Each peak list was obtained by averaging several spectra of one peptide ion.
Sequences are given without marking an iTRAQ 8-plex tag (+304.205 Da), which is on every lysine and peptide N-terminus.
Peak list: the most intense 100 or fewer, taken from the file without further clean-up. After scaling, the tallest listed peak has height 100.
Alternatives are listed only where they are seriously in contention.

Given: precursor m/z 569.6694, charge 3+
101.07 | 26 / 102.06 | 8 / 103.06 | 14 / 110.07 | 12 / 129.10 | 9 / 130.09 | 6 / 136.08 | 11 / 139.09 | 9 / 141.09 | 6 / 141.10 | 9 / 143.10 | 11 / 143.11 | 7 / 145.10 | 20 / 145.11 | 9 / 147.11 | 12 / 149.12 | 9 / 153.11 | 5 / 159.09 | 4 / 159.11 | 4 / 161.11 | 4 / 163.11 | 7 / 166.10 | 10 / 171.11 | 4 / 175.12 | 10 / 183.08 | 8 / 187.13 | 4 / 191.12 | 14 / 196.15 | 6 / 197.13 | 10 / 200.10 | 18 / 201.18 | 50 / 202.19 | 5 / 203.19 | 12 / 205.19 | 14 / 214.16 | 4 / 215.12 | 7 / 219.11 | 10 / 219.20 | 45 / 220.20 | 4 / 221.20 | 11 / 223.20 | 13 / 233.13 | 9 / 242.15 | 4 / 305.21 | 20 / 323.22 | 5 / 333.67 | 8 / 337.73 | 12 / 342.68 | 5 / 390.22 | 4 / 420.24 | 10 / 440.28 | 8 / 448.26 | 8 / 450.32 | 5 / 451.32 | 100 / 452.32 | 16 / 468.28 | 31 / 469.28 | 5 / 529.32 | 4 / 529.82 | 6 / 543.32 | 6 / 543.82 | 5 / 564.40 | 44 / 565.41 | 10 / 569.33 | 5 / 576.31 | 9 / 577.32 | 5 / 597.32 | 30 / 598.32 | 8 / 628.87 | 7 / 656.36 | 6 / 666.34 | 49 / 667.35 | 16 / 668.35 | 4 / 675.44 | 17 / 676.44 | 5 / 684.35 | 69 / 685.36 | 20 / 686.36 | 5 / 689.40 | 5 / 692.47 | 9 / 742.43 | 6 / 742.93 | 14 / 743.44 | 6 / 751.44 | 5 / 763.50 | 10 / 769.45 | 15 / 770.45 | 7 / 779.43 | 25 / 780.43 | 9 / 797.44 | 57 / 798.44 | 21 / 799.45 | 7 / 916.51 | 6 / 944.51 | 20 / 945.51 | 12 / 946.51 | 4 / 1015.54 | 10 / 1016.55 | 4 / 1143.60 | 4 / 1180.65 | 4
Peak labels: [(451.32, "y1 +K"), (564.40, "y2 +L"), (692.47, "y3 +Q"), (763.50, "y4 +A"), (468.28, "b1 +Y"), (597.32, "b2 +E"), (684.35, "b3 +S"), (797.44, "b4 +L"), (944.51, "b5 +F"), (1015.54, "b6 +A"), (1143.60, "b7 +Q"), (675.44, "y3-NH3"), (666.34, "b3-H2O"), (779.43, "b4-H2O"), (440.28, "a1"), (656.36, "a3"), (769.45, "a4"), (916.51, "a5"), (191.12, "internal-FA-CO"), (200.10, "internal-AQ"), (214.16, "internal-QL-CO"), (219.11, "internal-FA"), (242.15, "internal-QL"), (101.07, "Q immonium"), (102.06, "E immonium"), (136.08, "Y immonium"), (305.21, "intact tag"), (452.32, "y1 isotope"), (469.28, "b1 isotope"), (565.41, "y2 isotope"), (598.32, "b2 isotope"), (667.35, "b3-H2O isotope"), (668.35, "b3-H2O 2nd isotope"), (676.44, "y3-NH3 isotope"), (685.36, "b3 isotope"), (686.36, "b3 2nd isotope"), (770.45, "a4 isotope"), (780.43, "b4-H2O isotope"), (798.44, "b4 isotope"), (799.45, "b4 2nd isotope"), (945.51, "b5 isotope"), (946.51, "b5 2nd isotope"), (1016.55, "b6 isotope")]
Proposed sequence: YESLFAQLK
ID confidence: 0.99
Alternatives: none in contention
Modifications: only the fixed ones
Monoisotopic mass: 1705.9864 Da
Bond coverage: 8 of 8
Organism: Escherichia coli
Order taken from the database: none

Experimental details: The sample originates from Escherichia coli. The method of fragmentation was HCD.